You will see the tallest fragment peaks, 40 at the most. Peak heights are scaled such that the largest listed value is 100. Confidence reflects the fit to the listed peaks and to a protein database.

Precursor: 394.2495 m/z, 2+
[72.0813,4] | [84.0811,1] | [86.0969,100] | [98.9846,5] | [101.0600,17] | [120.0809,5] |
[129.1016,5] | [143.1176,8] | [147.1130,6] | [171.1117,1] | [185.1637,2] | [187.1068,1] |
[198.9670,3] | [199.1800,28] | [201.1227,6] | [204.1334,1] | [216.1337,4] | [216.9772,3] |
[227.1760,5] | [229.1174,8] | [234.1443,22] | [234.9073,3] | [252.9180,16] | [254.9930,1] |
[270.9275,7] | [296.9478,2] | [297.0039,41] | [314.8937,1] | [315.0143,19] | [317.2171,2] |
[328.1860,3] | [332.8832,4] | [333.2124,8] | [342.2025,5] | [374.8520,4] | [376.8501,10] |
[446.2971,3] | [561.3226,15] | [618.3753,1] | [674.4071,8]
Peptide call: LLDIVSK (confidence 0.99)
Mods: none | Molecular formula: C36H66N8O11 | Precursor mass error: -0.8 ppm | Backbone bonds with an ion: 6 of 6
Fragment ions: [(72.0813, "Imm-V"), (84.0811, "Imm-K-NH3"), (86.0969, "Imm-L/I"), (129.1016, "y1-H2O"), (147.1130, "y1"), (187.1068, "internal-VS"), (199.1800, "a2"), (201.1227, "internal-LD-CO"), (216.1337, "y2-H2O"), (227.1760, "b2"), (229.1174, "internal-LD"), (234.1443, "y2"), (328.1860, "internal-DIV"), (333.2124, "y3"), (342.2025, "b3"), (446.2971, "y4"), (561.3226, "y5"), (674.4071, "y6")]

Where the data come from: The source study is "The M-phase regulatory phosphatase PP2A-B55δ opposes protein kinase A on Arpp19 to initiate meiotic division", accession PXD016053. Organism(s): Xenopus laevis. The study asks which phosphatase dephosphorylates Arpp19 at serine 109 to release Xenopus oocytes from prophase arrest in response to progesterone, and identifies PP2A-B55δ. Proteomic analysis by LC-MS/MS was used in support of this work. The enzyme used for digestion was trypsin. The experiment used Q Exactive Plus as its mass spectrometer.